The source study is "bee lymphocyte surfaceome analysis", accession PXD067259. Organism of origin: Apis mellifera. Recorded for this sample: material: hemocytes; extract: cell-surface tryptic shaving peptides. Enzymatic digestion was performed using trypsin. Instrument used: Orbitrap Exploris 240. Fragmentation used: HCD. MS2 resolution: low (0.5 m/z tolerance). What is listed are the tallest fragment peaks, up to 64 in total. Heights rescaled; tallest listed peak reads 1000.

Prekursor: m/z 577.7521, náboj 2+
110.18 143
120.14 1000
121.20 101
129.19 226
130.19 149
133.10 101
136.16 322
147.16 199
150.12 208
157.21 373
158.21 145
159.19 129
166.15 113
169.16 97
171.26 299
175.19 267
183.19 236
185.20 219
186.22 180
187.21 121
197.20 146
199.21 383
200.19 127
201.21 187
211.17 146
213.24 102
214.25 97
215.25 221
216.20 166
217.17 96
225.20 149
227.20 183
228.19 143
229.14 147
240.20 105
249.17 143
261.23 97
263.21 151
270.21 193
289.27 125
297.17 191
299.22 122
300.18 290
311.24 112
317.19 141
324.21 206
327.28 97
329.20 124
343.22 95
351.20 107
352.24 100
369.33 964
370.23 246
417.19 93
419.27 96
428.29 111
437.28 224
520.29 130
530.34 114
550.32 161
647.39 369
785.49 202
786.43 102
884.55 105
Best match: NAMNVEQAFM [likely]
Neutral mass: 1153.490 Da
Ions assigned:
ion	m/z
Imm-F	120.14
y1	150.12
b2-17	169.16
a3	289.27
y2	297.17
b3-18	299.22
b3-17	300.18
b3	317.19
b5	530.34